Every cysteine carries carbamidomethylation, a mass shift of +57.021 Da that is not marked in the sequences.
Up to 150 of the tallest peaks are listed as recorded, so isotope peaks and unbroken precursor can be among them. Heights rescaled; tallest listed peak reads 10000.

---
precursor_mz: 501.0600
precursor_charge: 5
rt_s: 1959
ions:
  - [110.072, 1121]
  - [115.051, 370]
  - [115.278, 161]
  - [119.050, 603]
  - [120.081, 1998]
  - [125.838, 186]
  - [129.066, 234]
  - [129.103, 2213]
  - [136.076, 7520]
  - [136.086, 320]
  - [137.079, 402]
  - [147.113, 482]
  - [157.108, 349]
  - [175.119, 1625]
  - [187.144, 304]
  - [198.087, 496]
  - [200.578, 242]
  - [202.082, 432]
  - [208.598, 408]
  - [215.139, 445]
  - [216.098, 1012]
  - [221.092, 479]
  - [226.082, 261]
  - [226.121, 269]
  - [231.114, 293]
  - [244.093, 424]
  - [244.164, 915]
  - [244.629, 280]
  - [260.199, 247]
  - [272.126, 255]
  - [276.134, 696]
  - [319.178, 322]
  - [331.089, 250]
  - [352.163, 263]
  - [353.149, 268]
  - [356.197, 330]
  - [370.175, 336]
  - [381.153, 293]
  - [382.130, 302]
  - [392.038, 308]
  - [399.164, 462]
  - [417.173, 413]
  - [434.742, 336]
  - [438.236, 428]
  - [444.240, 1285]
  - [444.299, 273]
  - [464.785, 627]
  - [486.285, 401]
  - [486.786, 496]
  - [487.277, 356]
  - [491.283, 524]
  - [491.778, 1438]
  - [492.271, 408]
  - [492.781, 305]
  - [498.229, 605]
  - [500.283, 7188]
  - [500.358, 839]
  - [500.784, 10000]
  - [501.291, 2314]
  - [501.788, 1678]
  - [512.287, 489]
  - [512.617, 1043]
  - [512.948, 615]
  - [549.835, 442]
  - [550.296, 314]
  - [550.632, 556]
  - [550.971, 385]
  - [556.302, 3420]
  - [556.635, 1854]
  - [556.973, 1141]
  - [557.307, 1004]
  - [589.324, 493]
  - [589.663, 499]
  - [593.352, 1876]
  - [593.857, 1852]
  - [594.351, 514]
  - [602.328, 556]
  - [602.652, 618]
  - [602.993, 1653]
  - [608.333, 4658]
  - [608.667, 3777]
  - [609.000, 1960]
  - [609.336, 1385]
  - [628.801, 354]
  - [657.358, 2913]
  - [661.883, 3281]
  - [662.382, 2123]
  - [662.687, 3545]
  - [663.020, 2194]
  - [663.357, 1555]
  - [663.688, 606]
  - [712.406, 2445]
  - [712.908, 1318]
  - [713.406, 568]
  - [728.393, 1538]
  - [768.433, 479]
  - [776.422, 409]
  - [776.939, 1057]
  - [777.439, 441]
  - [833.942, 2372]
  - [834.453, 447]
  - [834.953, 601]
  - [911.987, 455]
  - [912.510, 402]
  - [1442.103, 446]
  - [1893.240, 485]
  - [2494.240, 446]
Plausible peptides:
1) GGSQSVYGVDQTHSGLPLHHIRR (99%)
Theoretical neutral mass: 2500.2684 Da | Backbone bonds with an ion: 13 of 22 | Protein match: CASP8 and FADD-like apoptosis regulator (CFLAR, O15519) | Protein positions: 316-338 | Species: Homo sapiens | Neutral mass: 2500.264 Da | Order not fixed by the main ion series: Q4-S5, D10-Q11, G15-L16, P17-R22
Matched peaks: 136.076 (imm(Y)), 608.333 (y16+++), 608.667 (y16+++ isotope), 662.687 (y17+++), 556.302 (y14+++), 661.883 (y11++), 712.406 (y12++), 833.942 (y14++), 501.291 (int LHHI), 663.020 (y17+++ isotope), 662.382 (y11++ isotope), 609.000 (y16+++ 2nd isotope), 593.352 (y10++), 556.635 (y14+++ isotope), 593.857 (y10++ isotope), 175.119 (y1), 663.357 (y17+++ 2nd isotope), 609.336 (y16+++ 3rd isotope), 712.908 (y12++ isotope), 556.973 (y14+++ 2nd isotope), 110.072 (imm(H)), 216.098 (int SQ), 557.307 (y14+++ 3rd isotope), 464.785 (y7++), 663.688 (y17+++ 3rd isotope), 498.229 (b6-H2O), 713.406 (y12++ 2nd isotope), 589.663 (y15+++ isotope), 198.087 (int SQ-H2O), 589.324 (y15+++), 221.092 (int YG), 399.164 (b5-H2O), 911.987 (y16++), 549.835 (y9++), 202.082 (b3), 244.093 (int DQ), 417.173 (b5), 137.079 (imm(Y) isotope), 115.051 (b2), 157.108 (y1-H2O), 272.126 (int GVD)

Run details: Source species: Homo sapiens. Digestion of the proteins employed trypsin. The data were collected using HCD fragmentation.